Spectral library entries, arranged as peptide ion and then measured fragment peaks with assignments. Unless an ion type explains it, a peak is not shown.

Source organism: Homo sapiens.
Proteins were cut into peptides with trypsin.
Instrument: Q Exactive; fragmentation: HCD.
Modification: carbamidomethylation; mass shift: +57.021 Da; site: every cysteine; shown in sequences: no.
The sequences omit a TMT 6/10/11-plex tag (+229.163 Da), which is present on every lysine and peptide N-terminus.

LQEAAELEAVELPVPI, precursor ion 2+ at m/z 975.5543
143.1179;3 internal AV-CO
169.1335;12 internal PV-CO
171.1127;4 internal AV
197.1286;6 internal PV
201.0872;6 internal EA
201.1234;1 internal VE-CO
211.1442;4 y(2)-H2O
215.1392;3 internal EL-CO
225.1232;2 internal EL-H2O
229.1183;5 internal VE
229.1546;100 y(2)
230.1701;6 tag ion
243.1338;14 internal EL
300.1555;3 internal EAV
310.2118;1 y(3)-H2O
314.1712;3 internal AEL
315.2596;3 a(1)
328.2229;1 y(3)
340.1863;1 internal ELP
343.2544;7 b(1)
354.1656;2 internal ELE-H2O
372.1767;3 internal ELE
425.2759;2 y(4)
443.2137;2 internal AELE
443.3176;1 a(2)
471.3131;8 b(2)
572.3603;4 a(3)
600.3555;14 b(3)
643.3979;2 a(4)
671.3929;24 b(4)
714.4360;2 a(5)
742.4300;29 b(5)
843.4783;5 a(6)
853.4615;1 b(6)-H2O
871.4727;75 b(6)
956.5610;2 a(7)
966.5459;2 y(9)
984.5566;24 b(7)
1085.6064;3 a(8)
1096.5763;1 b(8)-NH3
1113.5992;30 b(8)
1156.6396;1 a(9)
1166.6284;2 b(9)-H2O
1184.6364;28 b(9)
1255.7112;1 a(10)
1283.7046;9 b(10)
1412.7487;11 b(11)
1525.8300;2 b(12)
1526.8383;2 b(12) isotope
Est. probability: 0.99

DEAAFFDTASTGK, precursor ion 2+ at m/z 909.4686
120.0807;10 imm(F)
230.1701;100 tag ion
345.1973;64 b(1)
376.2751;33 y(1)
433.2974;50 y(2)
446.2448;29 a(2)
474.2396;69 b(2)
517.2828;18 a(3)
534.3453;32 y(3)
545.2770;89 b(3)
588.3200;14 a(4)
616.3141;93 b(4)
621.3781;42 y(4)
692.4132;21 y(5)
735.3886;15 a(5)
763.3830;59 b(5)
775.4453;4 y(6)-H2O
793.4625;71 y(6)
900.4622;11 parent-H2O++
1025.4786;69 b(7)
1055.5598;29 y(8)
1108.5201;4 b(8)-H2O
1126.5282;12 b(8)
1179.5476;6 b(9)-H2O
1197.5596;6 b(9)
1202.6243;29 y(9)
1266.5914;4 b(10)-H2O
1273.6647;13 y(10)
1344.7001;11 y(11)
1473.7455;6 y(12)
Est. probability: 0.99

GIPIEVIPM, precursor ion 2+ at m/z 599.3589
150.0584;1 y(1)
183.1497;2 internal IP-CO
211.1445;4 internal IP
230.1707;13 tag ion
247.1113;87 y(2)
259.1970;2 a(1)
287.1921;22 b(1)
340.1859;8 internal PIE
372.2814;30 a(2)
400.2763;68 b(2)
439.2548;2 internal PIEV
497.3291;4 b(3)
582.4184;8 a(4)
610.4135;23 b(4)
711.4611;17 a(5)
739.4562;100 b(5)
810.5266;9 a(6)
838.5259;23 b(6)
951.6061;2 b(7)
Est. probability: 0.99

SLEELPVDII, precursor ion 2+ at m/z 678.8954
132.1021;1 y(1)
169.1335;16 internal PV-CO
197.1287;10 internal PV
201.1235;14 internal DI-CO
229.1181;2 internal DI
230.1702;9 tag ion
243.1338;1 internal LE
245.1859;3 y(2)
289.2070;1 a(1)
312.1555;51 internal PVD
317.2023;9 b(1)
402.2906;3 a(2)
412.2747;1 b(2)-H2O
425.2397;4 internal LPVD
430.2861;10 b(2)
531.3347;4 a(3)
559.3290;27 b(3)
660.3767;17 a(4)
670.3629;2 b(4)-H2O
688.3716;100 b(4)
773.4604;14 a(5)
783.4436;3 b(5)-H2O
801.4556;55 b(5)
898.5078;3 b(6)
997.5777;2 b(7)
1112.6038;14 b(8)
Est. probability: 0.99

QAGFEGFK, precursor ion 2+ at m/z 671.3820
120.0807;8 imm(F)
230.1700;100 tag ion
330.2329;19 a(1)
358.2285;41 b(1)
376.2750;29 y(1)
401.2702;4 a(2)
429.2663;18 b(2)
486.2866;13 b(3)
523.3456;8 y(2)
580.3650;27 y(3)
605.3602;4 a(4)
633.3555;10 b(4)
691.3951;4 y(4)-H2O
709.4070;10 y(4)
734.4030;8 a(5)
762.3963;16 b(5)
819.4222;8 b(6)
856.4739;7 y(5)
913.4986;15 y(6)
938.4918;8 a(7)
966.4810;6 b(7)
984.5328;18 y(7)
Est. probability: 0.99

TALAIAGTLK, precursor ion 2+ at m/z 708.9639
230.1703;100 tag ion
303.2236;9 a(1)
331.2183;22 b(1)
374.2607;7 a(2)
376.2759;53 y(1)
402.2554;37 b(2)
487.3445;8 a(3)
489.3601;9 y(2)
515.3401;39 b(3)
558.3816;3 a(4)
586.3773;55 b(4)
590.4078;8 y(3)
647.4296;25 y(4)
671.4659;3 a(5)
699.4612;29 b(5)
718.4662;31 y(5)
770.4960;12 b(6)
827.5193;10 b(7)
831.5524;15 y(6)
902.5901;19 y(7)
928.5688;8 b(8)
1015.6729;7 y(8)
1023.6379;2 b(9)-H2O
1086.7135;3 y(9)
Est. probability: 0.99